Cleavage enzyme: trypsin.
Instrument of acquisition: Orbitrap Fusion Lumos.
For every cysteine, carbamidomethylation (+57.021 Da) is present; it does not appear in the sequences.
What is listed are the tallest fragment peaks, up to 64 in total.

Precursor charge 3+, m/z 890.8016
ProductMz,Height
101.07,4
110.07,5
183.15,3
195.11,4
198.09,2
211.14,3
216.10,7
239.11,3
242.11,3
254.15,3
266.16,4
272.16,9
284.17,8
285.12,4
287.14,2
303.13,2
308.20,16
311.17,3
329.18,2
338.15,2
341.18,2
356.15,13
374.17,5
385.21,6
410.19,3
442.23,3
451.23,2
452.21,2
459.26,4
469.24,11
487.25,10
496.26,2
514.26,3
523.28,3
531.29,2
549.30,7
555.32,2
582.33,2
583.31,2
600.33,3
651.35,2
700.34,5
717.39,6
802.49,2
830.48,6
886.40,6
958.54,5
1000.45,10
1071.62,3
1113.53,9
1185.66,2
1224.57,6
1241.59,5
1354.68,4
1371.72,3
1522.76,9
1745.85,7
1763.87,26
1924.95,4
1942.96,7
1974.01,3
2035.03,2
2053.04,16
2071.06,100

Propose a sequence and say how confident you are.
ISQSALPPLPGSPAIQINGEWETHK, 99%

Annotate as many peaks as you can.
2071.06 is y19 | 1763.87 is y16 | 2053.04 is y19-H2O | 308.20 is internal LPP | 469.24 is b5-H2O | 1000.45 is y8 | 487.25 is b5 | 272.16 is internal SAL | 1522.76 is y13 | 1113.53 is y9 | 284.17 is y2 | 216.10 is internal SQ | 1745.85 is y16-H2O | 549.30 is internal PPLPGS | 385.21 is y3 | 886.40 is y7 | 1224.57 is y10-NH3 | 374.17 is internal SQSA | 1241.59 is y10 | 700.34 is y5 | 110.07 is imm(H) | 285.12 is internal SQS-H2O | 459.26 is a5 | 195.11 is internal PP | 266.16 is y2-H2O | 101.07 is imm(Q) | 1354.68 is y11 | 242.11 is internal PGS | 183.15 is internal LP-CO | 254.15 is internal SAL-H2O | 600.33 is b6 | 211.14 is internal LP | 514.26 is y4 | 239.11 is internal TH | 1974.01 is y18 | 311.17 is b3-H2O | 287.14 is internal QSA | 582.33 is b6-H2O | 198.09 is internal SQ-H2O | 303.13 is internal SQS | 583.31 is b6-NH3 | 329.18 is b3